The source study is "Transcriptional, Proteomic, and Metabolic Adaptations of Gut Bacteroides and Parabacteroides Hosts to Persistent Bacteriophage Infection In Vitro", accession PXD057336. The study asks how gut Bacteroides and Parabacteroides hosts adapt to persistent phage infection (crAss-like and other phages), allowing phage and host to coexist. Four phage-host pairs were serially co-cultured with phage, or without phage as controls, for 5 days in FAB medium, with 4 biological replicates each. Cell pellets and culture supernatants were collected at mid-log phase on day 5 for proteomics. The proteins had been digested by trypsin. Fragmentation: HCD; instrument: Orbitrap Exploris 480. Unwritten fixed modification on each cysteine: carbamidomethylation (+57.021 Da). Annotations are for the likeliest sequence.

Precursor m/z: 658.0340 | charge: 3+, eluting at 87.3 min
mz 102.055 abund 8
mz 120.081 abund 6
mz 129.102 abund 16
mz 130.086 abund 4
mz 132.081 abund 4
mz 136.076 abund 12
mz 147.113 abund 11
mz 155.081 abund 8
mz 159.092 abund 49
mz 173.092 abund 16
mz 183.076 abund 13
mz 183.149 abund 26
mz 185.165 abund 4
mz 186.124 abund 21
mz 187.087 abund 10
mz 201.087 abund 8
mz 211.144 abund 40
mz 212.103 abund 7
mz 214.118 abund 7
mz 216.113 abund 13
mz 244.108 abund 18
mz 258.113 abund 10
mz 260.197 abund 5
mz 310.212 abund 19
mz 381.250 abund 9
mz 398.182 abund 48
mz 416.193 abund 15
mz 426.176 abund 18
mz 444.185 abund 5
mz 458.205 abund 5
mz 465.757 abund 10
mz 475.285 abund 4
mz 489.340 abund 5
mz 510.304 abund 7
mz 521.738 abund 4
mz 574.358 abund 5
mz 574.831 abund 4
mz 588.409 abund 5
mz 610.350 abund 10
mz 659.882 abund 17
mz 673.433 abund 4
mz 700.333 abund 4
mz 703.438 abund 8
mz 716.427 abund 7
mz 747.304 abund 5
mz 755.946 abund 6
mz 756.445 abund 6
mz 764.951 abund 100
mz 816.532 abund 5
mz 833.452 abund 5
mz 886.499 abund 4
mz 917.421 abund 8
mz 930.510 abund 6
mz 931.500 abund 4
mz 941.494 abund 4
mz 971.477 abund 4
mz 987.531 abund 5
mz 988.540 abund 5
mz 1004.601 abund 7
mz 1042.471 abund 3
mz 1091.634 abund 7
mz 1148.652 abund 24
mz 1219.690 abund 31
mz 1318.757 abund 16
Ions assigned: {"y1+ +K": 147.113, "y2+ +I": 260.197, "y4+ +TK": 489.340, "y5+ +V": 588.409, "y6+ +D": 703.438, "y9+ +STL": 1004.601, "y10+ +S": 1091.634, "y11+ +G": 1148.652, "y11++": 574.831, "y12+ +A": 1219.690, "y12++": 610.350, "y13+ +V": 1318.757, "y13++": 659.882, "y14++ +L": 716.427, "y15++ +P": 764.951, "y17++ +GW": 886.499, "b2+ +EA": 201.087, "b4+ +GW": 444.185, "y1-H2O+": 129.102, "y1-NH3+": 130.086, "y15-H2O++": 755.946, "y15-NH3++": 756.445, "b2-H2O+": 183.076, "b4-H2O+": 426.176, "a1+": 102.055, "a2+": 173.092, "a4+": 416.193, "internal PL-CO": 183.149, "internal PL": 211.144, "internal GW-CO": 216.113, "internal GW": 244.108, "internal PLV": 310.212, "internal PLVA": 381.250, "Imm-W": 159.092}
Peptide call: EAGWPLVAGSSTLDVTKIK (90%)
Modifications: none
Matched intensity: 70%
Bonds covered: 13 of 18
Precursor neutral mass: 1971.080 Da
Likely interfering peptide: NVPCTVIEAGPCVVTQVK, 3+, precursor 657.67. Ions: b2+ 214.118, y4+ 475.285, y5+ 574.358, y7+ 833.452, y8+ 930.510, y9+ 987.531